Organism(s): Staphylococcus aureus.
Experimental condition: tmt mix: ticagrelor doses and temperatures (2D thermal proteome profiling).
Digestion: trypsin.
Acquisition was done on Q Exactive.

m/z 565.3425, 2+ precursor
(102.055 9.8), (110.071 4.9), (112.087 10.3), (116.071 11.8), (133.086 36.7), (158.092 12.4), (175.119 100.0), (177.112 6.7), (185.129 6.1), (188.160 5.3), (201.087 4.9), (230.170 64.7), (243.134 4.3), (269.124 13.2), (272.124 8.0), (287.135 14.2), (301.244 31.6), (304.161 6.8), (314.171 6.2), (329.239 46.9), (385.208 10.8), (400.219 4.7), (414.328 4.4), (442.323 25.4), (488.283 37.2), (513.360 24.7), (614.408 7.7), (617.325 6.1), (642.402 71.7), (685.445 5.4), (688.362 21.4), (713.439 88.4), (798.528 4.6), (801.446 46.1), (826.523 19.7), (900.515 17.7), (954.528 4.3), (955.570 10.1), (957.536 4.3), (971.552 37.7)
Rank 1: [+229.1629]-VIAEAIER
Estimated confidence: 99%
PTMs: a TMT 6/10/11-plex tag on the N-terminus; Precursor mass error: -0.1 ppm; Backbone bonds with an ion: 7 of 7; Species: Staphylococcus aureus; Residues whose order the peaks leave open: none
Matched peaks:
102.055,E immonium
112.087,R-NH3 immonium
158.092,y1-NH3+
175.119,y1+
185.129,int(IA)
201.087,int(AE)
230.170,intact tag
243.134,int(IE)
272.124,int(AEA)
287.135,y2-NH3+
301.244,a1+
304.161,y2+
314.171,int(IAE)
329.239,b1+
385.208,int(IAEA)
400.219,y3-NH3+
414.328,a2+
442.323,b2+
488.283,y4+
513.360,b3+
614.408,a4+
617.325,y5+
642.402,b4+
685.445,a5+
688.362,y6+
713.439,b5+
798.528,a6+
801.446,y7+
826.523,b6+
955.570,b7+